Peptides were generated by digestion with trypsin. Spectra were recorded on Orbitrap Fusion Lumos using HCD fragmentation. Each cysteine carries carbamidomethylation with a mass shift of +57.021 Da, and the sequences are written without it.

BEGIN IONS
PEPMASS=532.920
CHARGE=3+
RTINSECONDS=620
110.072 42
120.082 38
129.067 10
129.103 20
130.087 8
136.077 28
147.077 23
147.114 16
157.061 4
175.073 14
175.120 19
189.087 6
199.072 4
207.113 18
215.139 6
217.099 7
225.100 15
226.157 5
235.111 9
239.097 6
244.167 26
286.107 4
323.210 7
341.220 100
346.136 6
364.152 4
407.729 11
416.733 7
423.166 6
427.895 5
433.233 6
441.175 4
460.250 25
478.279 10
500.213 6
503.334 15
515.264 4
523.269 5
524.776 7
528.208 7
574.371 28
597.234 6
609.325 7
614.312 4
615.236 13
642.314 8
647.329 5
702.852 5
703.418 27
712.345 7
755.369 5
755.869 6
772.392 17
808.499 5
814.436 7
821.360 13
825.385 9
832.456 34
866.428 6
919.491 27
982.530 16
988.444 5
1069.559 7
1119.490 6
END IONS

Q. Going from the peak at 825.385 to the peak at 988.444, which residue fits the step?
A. The spacing of 163.059 matches tyrosine (Y), whose residue mass is 163.063.

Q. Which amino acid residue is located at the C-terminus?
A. Lysine, i.e. K.

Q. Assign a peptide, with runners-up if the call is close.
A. SSESHSPLYMHPPK 99%

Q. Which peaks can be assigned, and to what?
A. 110.072 immonium H; 129.103 y1-H2O; 130.087 y1-NH3; 136.077 immonium Y; 147.077 a2; 147.114 y1; 157.061 b2-H2O; 175.073 b2; 225.100 int. SH; 226.157 y2-H2O; 244.167 y2; 286.107 b3-H2O; 323.210 y3-H2O; 341.220 y3; 441.175 int. SESH; 478.279 y4; 500.213 a5; 528.208 b5; 597.234 b6-H2O; 609.325 y5; 615.236 b6; 642.314 int. PLYMH; 647.329 y11^2+; 702.852 y12-H2O^2+; 755.369 y13^2+; 755.869 y13^2+ M+1; 772.392 y6; 825.385 b8; 982.530 y8; 988.444 b9; 1069.559 y9; 1119.490 b10

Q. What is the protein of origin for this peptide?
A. B-cell lymphoma 6 protein (BCL6, P41182), residues 461 to 474.

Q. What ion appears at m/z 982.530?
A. The annotation at m/z 982.530 is y8, which stands for the last 8 residues (PLYMHPPK), charge 1+.

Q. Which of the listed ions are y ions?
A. y1, y2, y3, y4, y5, y6, y8, y9, y11 and y13.